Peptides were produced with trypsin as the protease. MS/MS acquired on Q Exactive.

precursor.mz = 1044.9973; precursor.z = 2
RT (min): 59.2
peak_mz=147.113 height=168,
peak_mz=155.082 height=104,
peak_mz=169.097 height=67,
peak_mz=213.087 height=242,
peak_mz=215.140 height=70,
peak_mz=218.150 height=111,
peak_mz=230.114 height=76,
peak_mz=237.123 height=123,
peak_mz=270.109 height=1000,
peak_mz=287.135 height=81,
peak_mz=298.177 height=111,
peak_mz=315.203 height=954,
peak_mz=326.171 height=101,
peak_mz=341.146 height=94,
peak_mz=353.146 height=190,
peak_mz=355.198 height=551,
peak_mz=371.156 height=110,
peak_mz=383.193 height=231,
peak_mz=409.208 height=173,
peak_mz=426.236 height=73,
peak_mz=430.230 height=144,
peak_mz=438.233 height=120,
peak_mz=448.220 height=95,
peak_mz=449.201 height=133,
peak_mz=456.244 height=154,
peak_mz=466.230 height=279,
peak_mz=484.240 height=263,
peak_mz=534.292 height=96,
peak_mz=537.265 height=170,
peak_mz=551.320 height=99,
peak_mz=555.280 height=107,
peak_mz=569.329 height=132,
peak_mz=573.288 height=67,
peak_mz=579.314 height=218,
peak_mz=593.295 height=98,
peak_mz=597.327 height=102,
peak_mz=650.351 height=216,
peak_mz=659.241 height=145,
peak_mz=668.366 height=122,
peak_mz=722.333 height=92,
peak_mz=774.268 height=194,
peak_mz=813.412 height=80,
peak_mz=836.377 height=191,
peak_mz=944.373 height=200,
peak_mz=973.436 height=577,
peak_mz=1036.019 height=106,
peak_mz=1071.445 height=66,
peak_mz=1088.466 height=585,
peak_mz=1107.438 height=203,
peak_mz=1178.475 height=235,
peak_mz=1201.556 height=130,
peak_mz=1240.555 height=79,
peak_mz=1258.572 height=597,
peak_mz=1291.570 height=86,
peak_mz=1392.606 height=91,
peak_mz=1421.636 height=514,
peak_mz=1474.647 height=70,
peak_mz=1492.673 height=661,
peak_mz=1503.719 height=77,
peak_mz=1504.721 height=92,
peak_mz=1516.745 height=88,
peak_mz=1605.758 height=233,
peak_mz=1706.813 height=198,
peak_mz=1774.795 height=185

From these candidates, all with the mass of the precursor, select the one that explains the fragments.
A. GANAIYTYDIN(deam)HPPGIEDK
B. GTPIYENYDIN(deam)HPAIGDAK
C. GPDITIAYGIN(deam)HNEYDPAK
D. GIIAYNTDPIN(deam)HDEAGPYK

Answer: C
b and y ions that find a matching peak: 1 for A, 2 for B, 22 for C and 1 for D.

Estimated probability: 0.99
Assigned peaks: 270.11: b3; 315.20: y3; 1492.67: y13; 1258.57: y11; 1088.47: y9; 973.44: y8; 355.20: a4; 1421.64: y12; 466.23: b5-H2O; 484.24: b5; 213.09: int(PD); 1605.76: y14; 383.19: b4; 579.31: b6-H2O; 650.35: b7-H2O; 1706.81: y15; 836.38: y7; 1774.80: b16; 147.11: y1; 456.24: a5; 430.23: y4; 449.20: int(YGIN(deam)); 569.33: a6; 1201.56: y10; 668.37: b7; 218.15: y2; 298.18: y3-NH3; 155.08: b2; 597.33: b6; 326.17: int(PDI); 593.30: y5; 722.33: y6; 813.41: b8-H2O; 1240.56: y11-H2O; 215.14: int(IT); 169.10: int(PA); 1071.45: y9-NH3